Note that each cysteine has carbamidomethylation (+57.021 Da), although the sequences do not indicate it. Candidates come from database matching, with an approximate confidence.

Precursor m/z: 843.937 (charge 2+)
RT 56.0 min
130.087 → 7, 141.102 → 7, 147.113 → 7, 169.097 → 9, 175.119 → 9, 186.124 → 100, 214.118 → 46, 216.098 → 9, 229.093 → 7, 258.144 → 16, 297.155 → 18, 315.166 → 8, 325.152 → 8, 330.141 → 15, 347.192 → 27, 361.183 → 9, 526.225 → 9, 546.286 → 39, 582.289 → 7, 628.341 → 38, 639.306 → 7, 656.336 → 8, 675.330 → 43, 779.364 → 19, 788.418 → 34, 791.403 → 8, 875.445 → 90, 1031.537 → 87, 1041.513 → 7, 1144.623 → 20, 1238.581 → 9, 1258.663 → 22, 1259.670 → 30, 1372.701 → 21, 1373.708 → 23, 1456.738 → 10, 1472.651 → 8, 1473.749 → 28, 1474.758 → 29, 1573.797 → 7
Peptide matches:
1. NVTNNLK(+27.99)SLEAQAEK	90%
Elemental formula: C70H119N21O27 | Intensity explained: 88% | Bonds covered: 11 of 14 | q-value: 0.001 | Protein match: Tropomyosin alpha-3 chain (Tpm3, P21107) | Protein positions: 200-214 | Species: Mus musculus | Neutral mass: 1685.859 Da | Stretches of unproven order: N1-V2, A11-Q12, A13-E14
Annotated peaks: y(1)-17 at 130.087, y(1) at 147.113, a(2) at 186.124, b(2) at 214.118, int(TN) at 216.098, int(NN) at 229.093, y(2)-18 at 258.144, b(3)-18 at 297.155, b(3) at 315.166, int(TNN) at 330.141, y(3) at 347.192, b(5)-17 at 526.225, y(5) at 546.286, a(6) at 628.341, b(6)-17 at 639.306, b(6) at 656.336, y(6) at 675.330, y(7) at 788.418, y(8) at 875.445, y(9) at 1031.537, y(10) at 1144.623, y(11) at 1258.663, y(11) M+1 at 1259.670, y(12) at 1372.701, y(12) M+1 at 1373.708, y(13)-17 at 1456.738, y(13) at 1473.749, y(13) M+1 at 1474.758

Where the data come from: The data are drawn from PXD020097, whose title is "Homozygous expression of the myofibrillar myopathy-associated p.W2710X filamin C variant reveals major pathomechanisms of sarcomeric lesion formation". Origin (species): Mus musculus. Conditions of this sample: material: soleus muscle fiber sarcoplasm, laser-microdissected; extract: tryptic digest. Digestion: trypsin. Recorded on Q Exactive.